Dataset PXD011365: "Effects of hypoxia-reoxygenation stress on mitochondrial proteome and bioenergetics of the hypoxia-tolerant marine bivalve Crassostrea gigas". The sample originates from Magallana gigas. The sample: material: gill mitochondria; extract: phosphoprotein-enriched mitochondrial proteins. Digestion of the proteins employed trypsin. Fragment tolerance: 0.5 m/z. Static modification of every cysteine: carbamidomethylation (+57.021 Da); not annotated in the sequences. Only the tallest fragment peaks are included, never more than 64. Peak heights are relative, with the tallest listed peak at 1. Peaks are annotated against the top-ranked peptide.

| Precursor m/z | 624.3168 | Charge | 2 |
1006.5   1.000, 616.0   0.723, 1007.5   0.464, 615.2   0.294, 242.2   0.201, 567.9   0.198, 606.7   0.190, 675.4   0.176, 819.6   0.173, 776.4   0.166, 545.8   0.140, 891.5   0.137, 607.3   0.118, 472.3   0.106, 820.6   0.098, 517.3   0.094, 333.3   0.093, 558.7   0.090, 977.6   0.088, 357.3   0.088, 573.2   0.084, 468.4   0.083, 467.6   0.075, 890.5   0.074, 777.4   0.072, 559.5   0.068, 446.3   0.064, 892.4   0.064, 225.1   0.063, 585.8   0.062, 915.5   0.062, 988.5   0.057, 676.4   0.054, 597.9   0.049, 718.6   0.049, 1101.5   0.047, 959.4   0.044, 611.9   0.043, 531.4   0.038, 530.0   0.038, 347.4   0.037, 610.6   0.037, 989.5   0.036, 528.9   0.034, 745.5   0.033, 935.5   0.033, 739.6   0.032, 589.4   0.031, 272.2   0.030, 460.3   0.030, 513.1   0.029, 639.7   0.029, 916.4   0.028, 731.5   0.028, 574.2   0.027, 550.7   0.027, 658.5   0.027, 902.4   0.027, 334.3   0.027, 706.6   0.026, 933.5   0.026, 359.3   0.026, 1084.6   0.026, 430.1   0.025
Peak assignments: 333.3 is y2 | 446.3 is y3 | 517.3 is y4 | 675.4 is y6 | 776.4 is y7 | 891.5 is y8 | 1006.5 is y9 | 567.9 is y10^2 | 242.2 is b2 | 357.3 is b3 | 472.3 is b4 | 573.2 is b5 | 915.5 is b9 | 1101.5 is b10 | 988.5 is y9-H2O | 225.1 is b2-NH3 | 1084.6 is b10-NH3 | 615.2 is p-H2O^2 | 574.2 is b5 13C | 676.4 is y6 13C | 777.4 is y7 13C | 892.4 is y8 13C | 916.4 is b9 13C | 1007.5 is y9 13C
Top candidate: LQDDTGTALWK
Match probability: 99%
Elemental formula: C55H86N14O19
Theoretical neutral mass: 1246.6194 Da
Precursor error: -0.3 ppm
Share of listed intensity explained: 56%
Protein: CUB domain-containing protein (A0A8W8LD51)
Stretches of unproven order: G6-T7